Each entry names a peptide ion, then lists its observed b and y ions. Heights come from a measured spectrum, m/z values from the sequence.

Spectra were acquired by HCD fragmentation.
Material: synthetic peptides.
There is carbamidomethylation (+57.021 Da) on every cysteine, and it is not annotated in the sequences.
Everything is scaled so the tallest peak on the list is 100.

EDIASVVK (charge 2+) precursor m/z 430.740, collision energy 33
147.113 40.6 y1
245.077 16.2 b2
246.181 53.9 y2
308.705 1.0 y6^2+
345.250 11.9 y3
358.161 1.0 b3
432.282 52.2 y4
503.319 100.0 y5
616.403 18.9 y6
731.430 7.4 y7

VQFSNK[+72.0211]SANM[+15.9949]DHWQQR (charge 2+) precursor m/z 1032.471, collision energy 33
175.119 39.4 y1
228.134 90.6 b2
303.178 26.1 y2
375.203 15.8 b3
431.236 42.4 y3
617.315 52.4 y4
754.374 100.0 y5
776.394 9.5 b6
845.374 11.0 y13^2+
869.401 21.6 y6
918.908 9.0 y14^2+
982.937 9.8 y15^2+
1016.437 12.9 y7
1201.517 8.5 y9
1288.549 30.8 y10

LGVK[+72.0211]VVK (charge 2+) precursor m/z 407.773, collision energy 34
147.113 100.0 y1
171.113 41.6 b2
246.181 25.3 y2
270.181 6.3 b3
345.250 18.0 y3
470.297 5.9 b4
545.366 32.3 y4
644.434 7.5 y5
701.456 79.5 y6

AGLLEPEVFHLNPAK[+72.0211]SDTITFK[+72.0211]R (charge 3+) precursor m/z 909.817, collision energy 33
129.066 1.9 b2
175.119 23.4 y1
242.150 56.8 b3
355.234 12.8 b4
375.235 3.3 y2
484.277 7.6 b5
522.303 5.2 y3
623.351 23.4 y4
704.378 8.8 y11^2+
736.435 7.9 y5
809.440 5.8 b8
837.483 21.0 y6
886.471 11.0 y14^2+
952.510 14.5 y7
960.005 7.7 y15^2+
1009.539 6.9 y16^2+
1039.542 44.4 y8
1074.060 2.6 y17^2+
1122.587 100.0 y18^2+
1187.108 15.5 y19^2+
1206.652 8.7 b11
1239.658 17.4 y9
1243.650 9.1 y20^2+
1310.695 9.7 y10
1320.695 6.5 b12
1407.748 72.1 y11
1488.785 3.2 b14
1521.791 48.4 y12
1634.875 23.2 y13
1771.934 11.4 y14
1919.002 3.1 y15

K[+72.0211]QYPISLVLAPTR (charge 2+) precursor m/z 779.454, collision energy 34
175.119 15.0 y1
329.182 55.1 b2
373.219 14.3 y3
444.257 10.5 y4
492.245 27.4 b3
533.835 1.1 y10^2+
557.341 11.7 y5
615.366 1.5 y11^2+
656.409 8.3 y6
769.493 7.6 y7
856.525 20.2 y8
969.609 6.7 y9
1066.662 100.0 y10
1229.725 45.6 y11
1357.784 3.7 y12

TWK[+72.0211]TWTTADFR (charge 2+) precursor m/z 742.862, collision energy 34
175.119 57.2 y1
288.134 32.4 b2
322.187 100.0 y2
437.214 4.1 y3
488.250 20.9 b3
508.251 5.7 y4
609.299 14.2 y5
710.347 35.4 y6
896.426 51.1 y7
977.473 5.4 b7
997.474 83.3 y8
1197.590 71.2 y9

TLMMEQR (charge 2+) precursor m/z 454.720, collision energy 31
175.119 22.5 y1
215.139 47.3 b2
282.134 0.3 y4^2+
303.178 16.1 y2
346.180 2.9 b3
404.196 0.8 y6^2+
432.220 14.2 y3
477.220 0.3 b4
563.261 30.0 y4
694.301 100.0 y5
734.321 0.7 b6
807.385 3.1 y6

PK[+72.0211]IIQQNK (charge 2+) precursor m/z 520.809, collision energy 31
147.113 50.0 y1
259.140 1.1 y4^2+
261.156 24.4 y2
298.176 100.0 b2
326.705 9.6 b5^2+
389.214 40.9 y3
390.734 1.9 b6^2+
411.260 83.7 b3
472.282 6.1 y7^2+
517.273 21.4 y4
524.344 26.9 b4
630.357 34.3 y5
652.403 12.6 b5
743.441 79.3 y6
780.461 14.5 b6
943.557 30.4 y7

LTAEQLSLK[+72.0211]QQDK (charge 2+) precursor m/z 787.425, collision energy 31
147.113 24.8 y1
215.139 27.6 b2
262.140 19.7 y2
286.176 8.5 b3
390.198 27.8 y3
415.219 18.7 b4
416.232 1.4 y6^2+
516.290 3.1 y8^2+
518.257 33.9 y4
543.277 21.3 b5
580.320 1.3 y9^2+
656.361 18.3 b6
680.359 2.4 y11^2+
714.372 9.8 b12^2+
718.373 63.5 y5
743.393 33.7 b7
831.457 26.2 y6
918.489 100.0 y7
1031.573 43.2 y8
1056.594 5.1 b9
1159.632 17.8 y9
1288.674 7.9 y10
1359.711 9.6 y11
1460.759 6.5 y12

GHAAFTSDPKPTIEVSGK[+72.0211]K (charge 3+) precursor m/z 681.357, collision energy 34
147.113 22.0 y1
195.088 54.3 b2
266.125 39.7 b3
337.162 21.6 b4
347.229 9.8 y2
404.250 12.3 y3
484.230 15.1 b5
491.282 19.0 y4
515.793 20.4 y9^2+
579.840 4.4 y10^2+
585.278 10.2 b6
590.351 13.7 y5
628.366 9.8 y11^2+
672.310 5.1 b7
719.393 46.6 y6
779.920 4.1 y14^2+
787.337 28.0 b8
832.477 13.1 y7
853.454 5.9 y15^2+
888.973 7.7 y16^2+
924.491 9.9 y17^2+
933.525 10.6 y8
1030.578 100.0 y9
1255.726 10.8 y11